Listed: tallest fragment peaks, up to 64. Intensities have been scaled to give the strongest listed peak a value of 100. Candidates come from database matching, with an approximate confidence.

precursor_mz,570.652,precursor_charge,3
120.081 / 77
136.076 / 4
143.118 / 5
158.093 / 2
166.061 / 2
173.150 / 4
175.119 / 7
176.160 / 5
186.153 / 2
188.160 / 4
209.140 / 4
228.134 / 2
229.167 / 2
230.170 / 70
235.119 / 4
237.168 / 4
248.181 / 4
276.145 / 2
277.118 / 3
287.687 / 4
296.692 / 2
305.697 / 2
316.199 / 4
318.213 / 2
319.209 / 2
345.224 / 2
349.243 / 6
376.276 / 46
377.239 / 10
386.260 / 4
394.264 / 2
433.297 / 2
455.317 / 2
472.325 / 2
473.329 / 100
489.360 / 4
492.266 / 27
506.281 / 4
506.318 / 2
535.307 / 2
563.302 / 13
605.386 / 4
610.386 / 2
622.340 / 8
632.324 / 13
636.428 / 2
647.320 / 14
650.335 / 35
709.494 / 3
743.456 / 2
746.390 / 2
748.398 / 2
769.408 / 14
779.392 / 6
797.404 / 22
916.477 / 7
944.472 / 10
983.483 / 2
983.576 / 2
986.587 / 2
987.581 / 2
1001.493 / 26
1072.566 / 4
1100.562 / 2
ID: (+229.16)-FDASFFGVHPK(+229.16), probability 99%
Theoretical neutral mass: 1708.9343 Da
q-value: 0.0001
Source protein: Fatty acid synthase (Fasn, P19096)
Protein positions: 60-70
Taxon: Mus musculus
Observed mass: 1708.934 Da
Order not shown by the fragments: none
Fragment annotation: {"120.081": "Imm-F", "230.170": "cleaved tag", "235.119": "HP internal", "237.168": "y2^2+", "305.697": "y3^2+", "349.243": "a1", "376.276": "y1", "377.239": "b1", "455.317": "y2-H2O", "473.329": "y2", "492.266": "b2", "535.307": "a3", "563.302": "b3", "610.386": "y3", "622.340": "a4", "632.324": "b4-H2O", "650.335": "b4", "769.408": "a5", "779.392": "b5-H2O", "797.404": "b5", "916.477": "a6", "944.472": "b6", "983.483": "b7-H2O", "1001.493": "b7", "1072.566": "a8", "1100.562": "b8"}

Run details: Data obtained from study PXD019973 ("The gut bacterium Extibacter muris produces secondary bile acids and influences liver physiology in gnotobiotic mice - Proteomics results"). The sample analysed here came from Mus musculus. The sample: material: liver. Enzyme used for proteolysis: trypsin. Analysis was carried out on Q Exactive HF.